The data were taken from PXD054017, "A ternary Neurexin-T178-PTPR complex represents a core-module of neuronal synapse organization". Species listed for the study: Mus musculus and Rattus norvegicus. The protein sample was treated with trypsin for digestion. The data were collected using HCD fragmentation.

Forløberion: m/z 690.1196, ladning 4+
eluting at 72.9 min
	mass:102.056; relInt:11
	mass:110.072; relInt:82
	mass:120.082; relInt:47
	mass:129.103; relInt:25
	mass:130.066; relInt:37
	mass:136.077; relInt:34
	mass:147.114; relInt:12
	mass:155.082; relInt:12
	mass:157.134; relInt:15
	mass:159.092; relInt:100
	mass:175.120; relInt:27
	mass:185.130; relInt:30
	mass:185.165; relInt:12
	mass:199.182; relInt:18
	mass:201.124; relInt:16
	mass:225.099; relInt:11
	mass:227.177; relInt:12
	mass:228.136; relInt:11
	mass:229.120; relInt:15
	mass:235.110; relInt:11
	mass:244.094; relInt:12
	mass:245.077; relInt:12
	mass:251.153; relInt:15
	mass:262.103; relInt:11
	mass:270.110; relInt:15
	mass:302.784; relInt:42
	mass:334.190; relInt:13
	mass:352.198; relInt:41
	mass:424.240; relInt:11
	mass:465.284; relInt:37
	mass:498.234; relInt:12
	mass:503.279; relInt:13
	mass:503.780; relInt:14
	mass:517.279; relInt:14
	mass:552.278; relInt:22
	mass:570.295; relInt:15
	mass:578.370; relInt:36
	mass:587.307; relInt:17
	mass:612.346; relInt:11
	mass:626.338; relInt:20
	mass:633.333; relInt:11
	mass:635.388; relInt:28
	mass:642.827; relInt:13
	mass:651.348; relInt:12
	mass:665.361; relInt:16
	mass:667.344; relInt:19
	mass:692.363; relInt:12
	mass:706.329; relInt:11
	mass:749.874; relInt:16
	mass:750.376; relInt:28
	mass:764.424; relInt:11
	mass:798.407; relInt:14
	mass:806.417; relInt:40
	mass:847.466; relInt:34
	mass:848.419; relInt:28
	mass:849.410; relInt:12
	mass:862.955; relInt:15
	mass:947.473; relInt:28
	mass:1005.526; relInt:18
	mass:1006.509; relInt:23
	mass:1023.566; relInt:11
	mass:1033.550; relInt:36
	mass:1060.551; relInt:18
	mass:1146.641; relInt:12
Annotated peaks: y2 262.103, y4 498.234, y6 706.329, y9 947.473, y10 1060.551, y12(2+) 642.827, y13(2+) 692.363, y14(2+) 749.874, y15(2+) 806.417, y16(2+) 862.955, b3 352.198, b4 465.284, b5 578.370, b6 635.388, b8 847.466, b8(2+) 424.240, b9 1033.550, b9(2+) 517.279, b10 1146.641, y2-H2O 244.094, y2-NH3 245.077, b3-H2O 334.190, int GP 155.082, int LL-CO 199.182, int LD-CO 201.124, int SH 225.099, int LL 227.177, int VQ 228.136, int LD 229.120, int HL 251.153, int GPD 270.110, imm(H) 110.072, imm(W) 159.092, y14(2+)+i 750.376
Leading candidate: LTHLLGPDWLLDVSHLVAAHAHVQD [0.99]
Modifications: none | Chemical formula: C126H193N35O35 | Theoretical neutral mass: 2756.4398 Da | Observed mass: 2756.449 Da | Peptide ends: one end was not made by the enzyme